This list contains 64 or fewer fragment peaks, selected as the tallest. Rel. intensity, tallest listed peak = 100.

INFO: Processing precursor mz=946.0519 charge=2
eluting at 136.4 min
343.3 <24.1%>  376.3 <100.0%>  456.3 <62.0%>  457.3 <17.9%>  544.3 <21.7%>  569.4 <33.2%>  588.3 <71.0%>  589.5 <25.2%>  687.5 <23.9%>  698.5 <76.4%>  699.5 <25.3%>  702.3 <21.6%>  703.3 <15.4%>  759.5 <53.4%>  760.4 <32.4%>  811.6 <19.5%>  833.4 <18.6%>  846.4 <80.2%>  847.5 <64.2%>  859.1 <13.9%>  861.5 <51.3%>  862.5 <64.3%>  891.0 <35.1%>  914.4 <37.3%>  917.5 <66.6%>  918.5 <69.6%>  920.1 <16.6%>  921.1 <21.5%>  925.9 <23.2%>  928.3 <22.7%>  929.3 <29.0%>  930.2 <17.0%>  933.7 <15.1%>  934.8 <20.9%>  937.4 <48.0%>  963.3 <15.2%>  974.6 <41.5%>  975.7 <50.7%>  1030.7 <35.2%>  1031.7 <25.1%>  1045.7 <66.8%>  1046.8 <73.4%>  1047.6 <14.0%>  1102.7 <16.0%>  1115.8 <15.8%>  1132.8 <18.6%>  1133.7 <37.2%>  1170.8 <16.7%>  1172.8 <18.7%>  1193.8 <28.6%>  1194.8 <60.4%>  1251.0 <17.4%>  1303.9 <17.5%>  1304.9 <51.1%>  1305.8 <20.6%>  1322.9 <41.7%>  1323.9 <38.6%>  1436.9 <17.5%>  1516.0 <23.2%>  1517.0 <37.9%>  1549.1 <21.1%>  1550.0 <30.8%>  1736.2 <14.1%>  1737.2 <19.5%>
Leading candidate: (tmt)-ILIEYLASGNPDK(tmt)
Probability: 99%
Modified residues: a TMT 6/10/11-plex tag on the N-terminus and a TMT 6/10/11-plex tag on K13; Chemical formula: C81[13C]8H145N17[15N]2O25; Monoisotopic mass: 1890.0868 Da; Mass error: +1.3 ppm; Intensity explained: 50%; Bond coverage: 10 of 12; Protein's organism: Paratrimastix pyriformis; Order taken from the database: G9-N10, P11-D12
What each peak is: 376.3 -> y1, 846.4 -> y6, 698.5 -> b4, 588.3 -> y3, 1045.7 -> b7, 917.5 -> y7, 456.3 -> b2, 759.5 -> y5, 861.5 -> b5, 937.4 -> prec-18(2+), 1322.9 -> y10, 974.6 -> b6, 1323.9 -> y10 isotope, 1030.7 -> y8, 569.4 -> b3, 760.4 -> y5 isotope, 1193.8 -> y9, 699.5 -> b4 isotope, 589.5 -> y3 isotope, 1031.7 -> y8 isotope, 343.3 -> b1, 1516.0 -> b12, 1132.8 -> b8, 457.3 -> b2 isotope, 1303.9 -> b10

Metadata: Sample organism: Paratrimastix pyriformis. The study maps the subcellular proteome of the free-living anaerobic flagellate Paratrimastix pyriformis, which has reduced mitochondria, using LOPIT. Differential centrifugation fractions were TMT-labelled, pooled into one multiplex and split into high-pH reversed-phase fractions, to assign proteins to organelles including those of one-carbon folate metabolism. Conditions of this sample: material: cells; tmt channels: differential centrifugation subcellular fractions (LOPIT). Protease: trypsin. Instrument: Orbitrap Fusion; fragmentation: CID. MS2 resolution: low (0.5 m/z tolerance).